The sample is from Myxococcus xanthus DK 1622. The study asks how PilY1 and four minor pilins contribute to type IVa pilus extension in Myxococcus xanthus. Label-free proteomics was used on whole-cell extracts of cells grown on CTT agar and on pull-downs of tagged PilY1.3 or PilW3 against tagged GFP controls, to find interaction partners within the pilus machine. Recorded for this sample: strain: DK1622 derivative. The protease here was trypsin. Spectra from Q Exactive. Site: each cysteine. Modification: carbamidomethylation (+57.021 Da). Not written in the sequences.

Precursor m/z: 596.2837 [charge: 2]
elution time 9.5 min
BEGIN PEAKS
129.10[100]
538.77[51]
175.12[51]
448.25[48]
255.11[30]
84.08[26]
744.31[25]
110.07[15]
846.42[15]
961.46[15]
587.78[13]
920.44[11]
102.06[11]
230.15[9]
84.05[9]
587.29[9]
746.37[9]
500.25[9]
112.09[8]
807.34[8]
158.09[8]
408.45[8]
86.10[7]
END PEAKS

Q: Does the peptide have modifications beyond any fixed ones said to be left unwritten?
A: The answer is no.

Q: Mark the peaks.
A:
m/z 84.05: imm(E-18)
m/z 86.10: imm(L/I)
m/z 102.06: imm(E)
m/z 112.09: imm(R-17)
m/z 158.09: y1-17
m/z 175.12: y1
m/z 255.11: b2-17
m/z 448.25: y4
m/z 500.25: b4
m/z 538.77: y9^2
m/z 587.29: precursor-18^2
m/z 587.78: precursor-17^2
m/z 744.31: b6
m/z 807.34: y7
m/z 920.44: y8

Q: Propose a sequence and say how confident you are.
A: DRIDEDTATR, probability 99%

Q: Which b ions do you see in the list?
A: b4 and b6.

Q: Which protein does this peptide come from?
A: Non-ribosomal peptide synthase (MXAN_4596, Q1D3K9), residues 1997 to 2006.

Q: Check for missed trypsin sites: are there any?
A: The chain stayed uncut after R2, which makes 1.